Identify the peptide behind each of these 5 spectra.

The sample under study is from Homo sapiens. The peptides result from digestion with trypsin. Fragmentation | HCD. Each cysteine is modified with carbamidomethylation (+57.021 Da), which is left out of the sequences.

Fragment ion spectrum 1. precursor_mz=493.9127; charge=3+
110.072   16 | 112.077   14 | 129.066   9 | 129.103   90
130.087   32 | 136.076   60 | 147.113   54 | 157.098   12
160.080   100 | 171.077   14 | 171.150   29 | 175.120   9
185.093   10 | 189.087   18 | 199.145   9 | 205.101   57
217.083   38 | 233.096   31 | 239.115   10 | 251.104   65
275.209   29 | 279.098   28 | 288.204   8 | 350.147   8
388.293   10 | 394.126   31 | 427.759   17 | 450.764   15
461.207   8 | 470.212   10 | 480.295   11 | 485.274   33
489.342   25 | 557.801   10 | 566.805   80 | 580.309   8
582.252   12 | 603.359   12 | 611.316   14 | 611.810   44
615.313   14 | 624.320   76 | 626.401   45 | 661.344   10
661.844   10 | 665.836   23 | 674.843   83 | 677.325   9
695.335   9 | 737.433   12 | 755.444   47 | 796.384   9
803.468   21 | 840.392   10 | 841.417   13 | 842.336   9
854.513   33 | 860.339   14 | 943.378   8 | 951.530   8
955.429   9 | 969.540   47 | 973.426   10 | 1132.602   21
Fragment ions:
147.113,y(1) +K
275.209,y(2) +K
388.293,y(3) +I
489.342,y(4) +T
626.401,y(5) +H
755.444,y(6) +E
854.513,y(7) +V
427.759,y(7)++
969.540,y(8) +D
485.274,y(8)++
1132.602,y(9) +Y
566.805,y(9)++
624.320,y(10)++ +N[Deamidated]
674.843,y(11)++ +T
233.096,b(2) +MT
129.103,y(1)-H2O
130.087,y(1)-NH3
737.433,y(6)-H2O
951.530,y(8)-H2O
557.801,y(9)-H2O++
615.313,y(10)-H2O++
665.836,y(11)-H2O++
205.101,a(2)
189.087,int. TN[Deamidated]-CO
217.083,int. TN[Deamidated]
239.115,int. HT
251.104,int. N[Deamidated]Y-CO
279.098,int. N[Deamidated]Y
394.126,int. N[Deamidated]YD
480.295,int. HTIK
110.072,imm H
136.076,imm Y
Rank 1: MTN[Deamidated]YDVEHTIKK (very strong)
Elemental formula: C64H102N16O22S
From protein: Annexin A6 (ANXA6, P08133)
Protein positions: 569-580
Residues whose order the peaks leave open: none

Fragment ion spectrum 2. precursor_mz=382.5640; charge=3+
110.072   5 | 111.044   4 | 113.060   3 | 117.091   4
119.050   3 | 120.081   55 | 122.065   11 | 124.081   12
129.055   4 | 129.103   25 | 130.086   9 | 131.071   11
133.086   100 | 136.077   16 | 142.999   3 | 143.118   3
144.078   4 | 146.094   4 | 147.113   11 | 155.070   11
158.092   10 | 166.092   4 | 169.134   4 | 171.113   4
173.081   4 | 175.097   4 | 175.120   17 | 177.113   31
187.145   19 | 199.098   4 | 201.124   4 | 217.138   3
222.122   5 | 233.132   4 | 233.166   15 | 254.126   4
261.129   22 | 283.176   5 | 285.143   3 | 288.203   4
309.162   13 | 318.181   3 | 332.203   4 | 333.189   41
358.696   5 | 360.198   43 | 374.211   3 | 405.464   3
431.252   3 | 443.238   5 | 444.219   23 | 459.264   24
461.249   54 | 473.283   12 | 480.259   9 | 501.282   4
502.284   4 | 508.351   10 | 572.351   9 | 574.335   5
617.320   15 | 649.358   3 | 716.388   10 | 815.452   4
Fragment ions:
175.120,y(1) +R
333.189,y(3) +GT
461.249,y(4) +Q
574.335,y(5) +L
261.129,b(2) +M[Oxidation]L
360.198,b(3) +V
459.264,b(4) +V
572.351,b(5) +L
158.092,y(1)-NH3
443.238,y(4)-H2O
444.219,y(4)-NH3
222.122,y(4)-H2O++
508.351,b(5)-CH4SO
233.132,a(2)
332.203,a(3)
Rank 1: M[Oxidation]LVVLLQGTR (very strong)
Elemental formula: C50H92N14O14S
From protein: Annexin A6 (ANXA6, P08133)
Protein positions: 157-166
Residues whose order the peaks leave open: M1-L2, G8-T9

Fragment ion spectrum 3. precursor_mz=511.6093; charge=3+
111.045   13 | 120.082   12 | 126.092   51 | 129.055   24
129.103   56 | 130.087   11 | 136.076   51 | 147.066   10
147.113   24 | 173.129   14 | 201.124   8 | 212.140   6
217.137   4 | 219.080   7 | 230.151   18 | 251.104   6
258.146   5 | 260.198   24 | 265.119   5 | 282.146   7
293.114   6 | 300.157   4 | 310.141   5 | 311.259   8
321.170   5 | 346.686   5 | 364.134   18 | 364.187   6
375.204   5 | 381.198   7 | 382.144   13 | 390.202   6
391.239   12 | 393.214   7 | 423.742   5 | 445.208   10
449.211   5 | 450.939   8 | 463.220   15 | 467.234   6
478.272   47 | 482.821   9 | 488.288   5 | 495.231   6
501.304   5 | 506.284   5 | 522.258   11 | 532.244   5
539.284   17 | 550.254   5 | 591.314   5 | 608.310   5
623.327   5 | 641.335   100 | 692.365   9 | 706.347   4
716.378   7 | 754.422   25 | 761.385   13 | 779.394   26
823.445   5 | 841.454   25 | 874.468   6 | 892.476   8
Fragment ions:
147.113,y(1) +K
260.198,y(2) +I
391.239,y(3) +M
478.272,y(4) +S
641.335,y(5) +Y
321.170,y(5)++
754.422,y(6) +L
841.454,y(7) +S
506.284,y(8)++ +K[Acetyl]
716.378,y(11)++ +KYE
230.151,b(2) +TK
393.214,b(3) +Y
522.258,b(4) +E
692.365,b(5) +K[Acetyl]
346.686,b(5)++
779.394,b(6) +S
390.202,b(6)++
892.476,b(7) +L
129.103,y(1)-H2O
130.087,y(1)-NH3
623.327,y(5)-H2O
823.445,y(7)-H2O
212.140,b(2)-H2O
375.204,b(3)-H2O
761.385,b(6)-H2O
381.198,b(6)-H2O++
874.468,b(7)-H2O
173.129,int. SL-CO
201.124,int. SL
219.080,int. SM
251.104,int. YS
258.146,int. K[Acetyl]S
265.119,int. YE-CO
282.146,int. EK[Acetyl]-H2O
293.114,int. YE
300.157,int. EK[Acetyl]
364.134,int. YSM-H2O
364.187,int. SLY
382.144,int. YSM
445.208,int. YEK[Acetyl]-H2O
463.220,int. YEK[Acetyl]
495.231,int. LYSM
550.254,int. YEK[Acetyl]S
591.314,int. KYEK[Acetyl]
126.092,imm K(ac)-NH3
136.076,imm Y
Rank 1: TKYEK[Acetyl]SLYSMIK (very strong)
Elemental formula: C70H113N15O21S
From protein: Annexin A6 (ANXA6, P08133)
Protein positions: 295-306
Residues whose order the peaks leave open: none

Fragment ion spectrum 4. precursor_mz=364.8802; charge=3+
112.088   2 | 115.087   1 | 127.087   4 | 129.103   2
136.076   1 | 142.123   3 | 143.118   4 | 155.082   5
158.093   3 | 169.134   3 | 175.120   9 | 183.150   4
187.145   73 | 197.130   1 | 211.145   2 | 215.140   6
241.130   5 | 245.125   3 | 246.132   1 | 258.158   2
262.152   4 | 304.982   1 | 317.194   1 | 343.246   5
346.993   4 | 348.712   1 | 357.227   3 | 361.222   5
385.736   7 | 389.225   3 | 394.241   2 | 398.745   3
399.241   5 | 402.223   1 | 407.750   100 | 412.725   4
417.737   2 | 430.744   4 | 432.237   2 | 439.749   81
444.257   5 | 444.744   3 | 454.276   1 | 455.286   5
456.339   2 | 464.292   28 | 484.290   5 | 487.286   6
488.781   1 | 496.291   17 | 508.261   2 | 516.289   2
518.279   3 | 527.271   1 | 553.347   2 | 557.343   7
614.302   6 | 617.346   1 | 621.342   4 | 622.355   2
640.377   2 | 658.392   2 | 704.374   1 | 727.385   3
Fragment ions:
175.120,y(1) +R
262.152,y(2) +S
361.222,y(3) +V
508.261,y(4) +M[Oxidation]
621.342,y(5) +I
389.225,y(6)++ +R
439.749,y(7)++ +T
496.291,y(8)++ +L
215.140,b(2) +TL
158.093,y(1)-NH3
245.125,y(2)-NH3
444.257,y(4)-CH4SO
557.343,y(5)-CH4SO
357.227,y(6)-CH4SO++
407.750,y(7)-CH4SO++
430.744,y(7)-H2O++
464.292,y(8)-CH4SO++
487.286,y(8)-H2O++
197.130,b(2)-H2O
454.276,b(4)-H2O
187.145,a(2)
258.158,int. TR
518.279,int. TRIM[Oxidation]
112.088,imm R-NH3
Rank 1: TLTRIM[Oxidation]VSR (very strong)
Elemental formula: C45H85N15O14S
From protein: Annexin A6 (ANXA6, P08133)
Protein positions: 621-629
Residues whose order the peaks leave open: none

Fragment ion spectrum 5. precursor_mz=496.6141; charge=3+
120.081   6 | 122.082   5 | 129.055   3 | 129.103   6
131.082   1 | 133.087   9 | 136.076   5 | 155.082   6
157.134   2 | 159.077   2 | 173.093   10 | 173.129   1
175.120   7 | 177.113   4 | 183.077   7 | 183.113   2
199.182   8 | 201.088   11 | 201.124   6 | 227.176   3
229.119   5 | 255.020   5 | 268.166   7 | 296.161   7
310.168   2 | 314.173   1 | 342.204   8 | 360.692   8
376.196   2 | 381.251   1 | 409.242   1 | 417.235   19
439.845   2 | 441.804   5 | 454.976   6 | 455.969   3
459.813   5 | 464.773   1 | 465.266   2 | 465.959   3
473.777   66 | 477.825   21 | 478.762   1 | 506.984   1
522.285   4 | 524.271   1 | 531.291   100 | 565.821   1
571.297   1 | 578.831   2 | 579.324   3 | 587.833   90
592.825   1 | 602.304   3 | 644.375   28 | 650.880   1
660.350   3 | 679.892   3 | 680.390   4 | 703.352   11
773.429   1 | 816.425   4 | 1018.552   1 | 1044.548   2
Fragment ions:
175.120,y(1) +R
376.196,y(3) +SN
310.168,y(5)++ +SR
360.692,y(6)++ +T
417.235,y(7)++ +I
473.777,y(8)++ +I
531.291,y(9)++ +D
587.833,y(10)++ +L
644.375,y(11)++ +I
679.892,y(12)++ +A
201.088,b(2) +EA
314.173,b(3) +I
602.304,y(5)-NH3
703.352,y(6)-NH3
464.773,y(8)-H2O++
465.266,y(8)-NH3++
1044.548,y(9)-NH3
522.285,y(9)-H2O++
578.831,y(10)-H2O++
579.324,y(10)-NH3++
183.077,b(2)-H2O
296.161,b(3)-H2O
409.242,b(4)-H2O
524.271,b(5)-H2O
173.093,a(2)
199.182,int. IL-CO
201.124,int. LD-CO
227.176,int. IL
229.119,int. LD
342.204,int. ILD
680.390,y(12)++ isotope
Rank 1: EAILDIITSRSNR (very strong)
Elemental formula: C62H110N20O22
From protein: Annexin A6 (ANXA6, P08133)
Protein positions: 41-53
Residues whose order the peaks leave open: S9-R10, S11-N12